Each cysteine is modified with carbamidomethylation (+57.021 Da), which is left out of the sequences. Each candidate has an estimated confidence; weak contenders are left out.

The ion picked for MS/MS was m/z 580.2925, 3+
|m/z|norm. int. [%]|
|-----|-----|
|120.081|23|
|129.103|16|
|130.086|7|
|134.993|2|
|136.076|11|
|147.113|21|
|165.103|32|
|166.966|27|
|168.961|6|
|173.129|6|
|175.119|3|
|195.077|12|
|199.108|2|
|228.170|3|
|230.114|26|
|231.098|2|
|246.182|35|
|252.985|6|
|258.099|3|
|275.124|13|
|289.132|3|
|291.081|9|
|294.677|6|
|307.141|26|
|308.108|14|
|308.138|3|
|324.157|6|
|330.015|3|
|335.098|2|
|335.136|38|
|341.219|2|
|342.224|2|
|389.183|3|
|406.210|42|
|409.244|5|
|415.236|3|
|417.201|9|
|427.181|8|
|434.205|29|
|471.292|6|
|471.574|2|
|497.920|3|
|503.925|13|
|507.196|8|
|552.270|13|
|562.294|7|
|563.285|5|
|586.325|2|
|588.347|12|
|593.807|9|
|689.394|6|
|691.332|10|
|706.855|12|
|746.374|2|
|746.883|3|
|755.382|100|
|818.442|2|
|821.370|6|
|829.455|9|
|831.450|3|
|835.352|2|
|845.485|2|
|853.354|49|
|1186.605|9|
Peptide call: TQPPEPAAEETPSRTK (fairly high)
Molecular formula: C73H119N21O28
Explained intensity: 39%
Bonds covered: 7 of 15
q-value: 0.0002
Neutral mass: 1737.856 Da
Residues the ladder does not order: T1-Q2, P4-E5, P6-E9, P12-T15
Identified fragments:
| m/z | ion |
|---|---|
| 129.10 | y1-18 |
| 130.09 | y1-17 |
| 147.11 | y1 |
| 230.11 | b2 |
| 294.68 | y5^2 |
| 324.16 | internal-PPE |
| 406.21 | b4-18 |
| 471.57 | y13^3 |
| 503.93 | y14^3 |
| 563.29 | internal-PPEPAA |
| 588.35 | y5 |
| 593.81 | y11^2 |
| 689.39 | y6 |
| 706.86 | y13^2 |
| 746.37 | y14-18^2 |
| 755.38 | y14^2 |
| 818.44 | y7 |
| 1186.61 | y11 |

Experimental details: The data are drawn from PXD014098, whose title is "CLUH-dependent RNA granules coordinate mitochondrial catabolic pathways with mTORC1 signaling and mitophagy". The sample originates from Mus musculus. Digestion protease: trypsin. Recorded with HCD fragmentation (instrument: Q Exactive).